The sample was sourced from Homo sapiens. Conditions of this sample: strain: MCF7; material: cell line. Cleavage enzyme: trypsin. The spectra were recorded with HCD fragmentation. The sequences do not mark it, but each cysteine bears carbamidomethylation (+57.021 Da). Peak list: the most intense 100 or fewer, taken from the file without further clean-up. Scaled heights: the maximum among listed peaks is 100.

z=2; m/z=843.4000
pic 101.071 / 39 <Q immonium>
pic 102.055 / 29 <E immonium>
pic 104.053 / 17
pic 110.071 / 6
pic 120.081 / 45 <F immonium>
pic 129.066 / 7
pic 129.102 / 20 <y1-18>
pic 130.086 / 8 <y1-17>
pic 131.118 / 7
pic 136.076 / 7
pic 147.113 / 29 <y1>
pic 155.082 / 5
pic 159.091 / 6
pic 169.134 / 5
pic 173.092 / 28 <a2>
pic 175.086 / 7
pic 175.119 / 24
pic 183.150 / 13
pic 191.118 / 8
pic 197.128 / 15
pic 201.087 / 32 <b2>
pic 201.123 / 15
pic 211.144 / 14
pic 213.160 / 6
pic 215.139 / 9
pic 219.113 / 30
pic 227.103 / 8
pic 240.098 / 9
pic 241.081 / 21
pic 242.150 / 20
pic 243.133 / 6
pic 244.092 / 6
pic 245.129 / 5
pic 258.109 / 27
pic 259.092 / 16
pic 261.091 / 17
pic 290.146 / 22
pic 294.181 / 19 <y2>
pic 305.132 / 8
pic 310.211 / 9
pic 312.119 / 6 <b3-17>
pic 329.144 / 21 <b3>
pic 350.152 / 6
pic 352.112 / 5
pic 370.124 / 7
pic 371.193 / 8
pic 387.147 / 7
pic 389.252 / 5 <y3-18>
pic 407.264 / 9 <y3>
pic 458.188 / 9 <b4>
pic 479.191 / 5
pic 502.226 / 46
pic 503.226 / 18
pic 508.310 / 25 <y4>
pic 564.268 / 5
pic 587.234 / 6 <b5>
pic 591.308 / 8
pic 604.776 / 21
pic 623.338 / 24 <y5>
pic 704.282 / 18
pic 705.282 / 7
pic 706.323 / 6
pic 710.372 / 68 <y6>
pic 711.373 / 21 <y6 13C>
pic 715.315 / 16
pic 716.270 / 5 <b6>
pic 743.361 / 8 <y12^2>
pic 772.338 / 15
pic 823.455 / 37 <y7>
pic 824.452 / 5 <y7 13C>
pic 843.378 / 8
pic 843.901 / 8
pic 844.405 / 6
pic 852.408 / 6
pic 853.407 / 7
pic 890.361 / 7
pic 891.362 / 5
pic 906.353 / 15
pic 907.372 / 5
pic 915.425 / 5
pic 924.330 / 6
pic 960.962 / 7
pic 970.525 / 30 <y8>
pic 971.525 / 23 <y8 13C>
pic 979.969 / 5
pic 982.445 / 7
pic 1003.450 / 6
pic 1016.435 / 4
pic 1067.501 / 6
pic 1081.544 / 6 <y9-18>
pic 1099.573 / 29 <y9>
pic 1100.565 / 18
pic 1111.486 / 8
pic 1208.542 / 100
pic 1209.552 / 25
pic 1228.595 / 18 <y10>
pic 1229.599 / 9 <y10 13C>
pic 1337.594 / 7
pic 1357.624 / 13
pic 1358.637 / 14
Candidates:
* AEQEEEFISN(deam)TLFK	confident
Monoisotopic mass: 1684.7832 Da; Intensity explained: 41%; Source protein: Coiled-coil domain-containing protein 6 (CCDC6, Q16204); Position in protein: 105-118; Stretches of unproven order: A1-E2